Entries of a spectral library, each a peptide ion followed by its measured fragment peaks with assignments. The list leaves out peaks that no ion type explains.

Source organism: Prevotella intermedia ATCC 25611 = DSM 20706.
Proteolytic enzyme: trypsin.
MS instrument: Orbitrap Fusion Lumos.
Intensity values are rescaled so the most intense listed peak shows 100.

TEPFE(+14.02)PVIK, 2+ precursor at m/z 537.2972
84.0448 3 imm. E-H2O
84.0811 3 imm. K-NH3
86.0967 13 imm. L/I
102.0554 3 imm. E
120.0814 6 imm. F
129.1030 12 y1-H2O
130.0870 8 y1-NH3
147.1137 18 y1
169.1347 3 internal PV-CO
197.1299 9 internal PV
203.1041 84 a2
217.1352 23 internal PF-CO
231.0994 37 b2
245.1304 21 internal PF
260.1990 13 y2
291.1364 2 internal FE(+14.02)
310.2151 7 internal PVI
322.1786 2 internal E(+14.02)PV-H2O
340.1895 3 internal E(+14.02)PV
388.1901 29 internal PFE(+14.02)
422.2563 100 y7++
453.2741 2 internal E(+14.02)PVI
456.3222 54 y4
485.2442 6 internal PFE(+14.02)P
487.2607 2 internal FE(+14.02)PV
581.3711 11 y5-H2O
584.3133 21 internal PFE(+14.02)PV
599.3817 24 y5
697.3980 12 internal PFE(+14.02)PVI
746.4515 41 y6
843.5046 68 y7
Estimated probability: 0.90

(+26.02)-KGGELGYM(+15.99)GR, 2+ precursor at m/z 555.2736
84.0810 24 imm. K-NH3
86.0967 12 imm. L/I
101.1075 3 imm. K
112.0874 4 imm. R-NH3
127.1236 10 a1
136.0764 12 imm. Y
155.1189 29 b1
158.0931 3 y1-NH3
175.1200 10 y1
195.1140 4 b2-NH3
212.1408 4 b2
215.1151 3 y2-NH3
232.1417 3 y2
315.1801 3 y3-CH4SO
381.1806 4 b4-NH3
398.2068 7 b4
483.2969 5 a5
494.2665 3 b5-NH3
511.2912 3 b5
523.2796 100 p-CH4SO++
535.2670 11 y5-CH4SO
542.2424 3 y4
546.2740 5 p-H2O++
546.7658 39 p-NH3++
599.2654 13 y5
648.3526 13 y6-CH4SO
703.3823 7 a7
712.3493 6 y6
731.3769 4 b7
834.4175 13 y8-CH4SO
891.4393 32 y9-CH4SO
898.4139 5 y8
955.4382 17 y9
Estimated probability: 0.85